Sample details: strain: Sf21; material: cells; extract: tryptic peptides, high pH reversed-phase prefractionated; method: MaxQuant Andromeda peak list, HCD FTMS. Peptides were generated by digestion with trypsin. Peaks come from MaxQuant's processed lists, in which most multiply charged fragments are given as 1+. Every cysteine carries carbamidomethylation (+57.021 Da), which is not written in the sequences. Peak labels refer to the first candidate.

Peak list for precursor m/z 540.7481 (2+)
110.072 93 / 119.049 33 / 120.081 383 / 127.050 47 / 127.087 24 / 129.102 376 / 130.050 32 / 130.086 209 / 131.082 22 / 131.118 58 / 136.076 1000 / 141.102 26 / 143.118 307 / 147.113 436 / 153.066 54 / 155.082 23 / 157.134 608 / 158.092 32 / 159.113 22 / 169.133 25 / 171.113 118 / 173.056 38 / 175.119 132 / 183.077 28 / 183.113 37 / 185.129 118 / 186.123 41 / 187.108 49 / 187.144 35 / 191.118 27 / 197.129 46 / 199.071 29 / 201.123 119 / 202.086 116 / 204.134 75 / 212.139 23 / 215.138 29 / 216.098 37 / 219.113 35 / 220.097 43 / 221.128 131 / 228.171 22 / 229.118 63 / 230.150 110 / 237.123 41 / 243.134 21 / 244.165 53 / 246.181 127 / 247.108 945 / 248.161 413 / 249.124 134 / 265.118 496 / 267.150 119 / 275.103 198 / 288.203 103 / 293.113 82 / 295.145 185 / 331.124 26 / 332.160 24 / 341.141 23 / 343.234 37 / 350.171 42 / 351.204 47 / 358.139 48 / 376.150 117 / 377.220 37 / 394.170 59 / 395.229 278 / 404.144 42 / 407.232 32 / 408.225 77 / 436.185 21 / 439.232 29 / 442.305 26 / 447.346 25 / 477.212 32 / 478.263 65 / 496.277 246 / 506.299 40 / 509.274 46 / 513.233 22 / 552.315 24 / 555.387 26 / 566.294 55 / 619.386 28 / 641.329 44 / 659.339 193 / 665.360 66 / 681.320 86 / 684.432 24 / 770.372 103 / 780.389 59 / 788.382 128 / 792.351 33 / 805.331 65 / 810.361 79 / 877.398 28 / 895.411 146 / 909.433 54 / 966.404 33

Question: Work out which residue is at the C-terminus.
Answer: Lysine (K).

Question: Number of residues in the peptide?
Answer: 8 amino acid residues.

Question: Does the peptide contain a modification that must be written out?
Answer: No.

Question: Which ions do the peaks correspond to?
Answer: 147.113 [y1 +K]; 248.161 [y2 +T]; 395.229 [y3 +F]; 496.277 [y4 +T]; 659.339 [y5 +Y]; 788.382 [y6 +E]; 293.113 [b2 +EY]; 129.102 [y1-H2O]; 130.086 [y1-NH3]; 230.150 [y2-H2O]; 377.220 [y3-H2O]; 478.263 [y4-H2O]; 641.329 [y5-H2O]; 770.372 [y6-H2O]; 275.103 [b2-H2O]; 404.144 [b3-H2O]; 265.118 [a2]; 221.128 [int(TF-CO)]; 249.124 [int(TF)]; 332.160 [int(TFT-H2O)]; 350.171 [int(TFT)]; 513.233 [int(YTFT)]; 120.081 [imm(F)]; 136.076 [imm(Y)]

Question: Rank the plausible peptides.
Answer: EYEYTFTK
ID confidence: near certain, 99%

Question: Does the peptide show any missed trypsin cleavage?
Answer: It has none.

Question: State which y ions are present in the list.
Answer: y1, y2, y3, y4, y5 and y6.